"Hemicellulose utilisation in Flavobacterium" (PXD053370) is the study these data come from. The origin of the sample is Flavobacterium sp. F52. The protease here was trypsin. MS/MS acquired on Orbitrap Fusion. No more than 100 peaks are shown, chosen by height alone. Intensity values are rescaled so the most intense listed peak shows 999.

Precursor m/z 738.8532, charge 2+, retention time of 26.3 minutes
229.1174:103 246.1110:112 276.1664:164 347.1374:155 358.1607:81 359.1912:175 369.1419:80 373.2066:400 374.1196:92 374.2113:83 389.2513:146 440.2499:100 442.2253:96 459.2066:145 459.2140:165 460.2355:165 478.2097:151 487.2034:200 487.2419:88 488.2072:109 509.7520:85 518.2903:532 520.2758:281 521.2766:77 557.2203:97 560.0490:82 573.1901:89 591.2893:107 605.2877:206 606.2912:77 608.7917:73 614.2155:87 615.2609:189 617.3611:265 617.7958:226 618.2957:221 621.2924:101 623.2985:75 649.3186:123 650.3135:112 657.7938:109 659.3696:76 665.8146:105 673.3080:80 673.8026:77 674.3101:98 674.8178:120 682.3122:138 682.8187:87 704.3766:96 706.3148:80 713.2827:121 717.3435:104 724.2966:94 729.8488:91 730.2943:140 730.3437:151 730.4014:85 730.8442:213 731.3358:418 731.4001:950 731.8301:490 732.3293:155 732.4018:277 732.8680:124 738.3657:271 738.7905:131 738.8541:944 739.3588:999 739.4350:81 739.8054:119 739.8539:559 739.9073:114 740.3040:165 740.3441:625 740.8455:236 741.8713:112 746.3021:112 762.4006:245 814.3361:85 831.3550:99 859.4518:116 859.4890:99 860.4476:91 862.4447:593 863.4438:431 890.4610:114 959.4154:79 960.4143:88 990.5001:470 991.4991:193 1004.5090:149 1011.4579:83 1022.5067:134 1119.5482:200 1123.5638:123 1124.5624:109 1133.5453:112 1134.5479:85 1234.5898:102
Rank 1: IDEEQMNVEITR (99%)
Chemical formula: C60H101N17O24S
Calculated mass: 1475.6926 Da
Explained intensity: 47%
Residues whose order the peaks leave open: T11-R12
Peak labels:
- 276.1664: y2
- 389.2513: y3
- 518.2903: y4
- 617.3611: y5
- 731.4001: y6
- 862.4447: y7
- 990.5001: y8
- 1119.5482: y9
- 682.3122: y11(2+)
- 229.1174: b2
- 358.1607: b3
- 487.2034: b4
- 615.2609: b5
- 746.3021: b6
- 959.4154: b8
- 487.2419: y8-NH3(2+)
- 673.3080: y11-H2O(2+)
- 459.2066: a4
- 729.8488: p-H2O(2+)
- 730.3437: p-NH3(2+)
- 738.8541: p(2+)
- 374.1196: int(DEE)
- 488.2072: b4 iso1
- 682.8187: y11(2+) iso1
- 730.8442: p-NH3(2+) iso1
- 732.4018: y6 iso1
- 739.3588: p(2+) iso1
- 739.8539: p(2+) iso2
- 863.4438: y7 iso1
- 960.4143: b8 iso1
- 991.4991: y8 iso1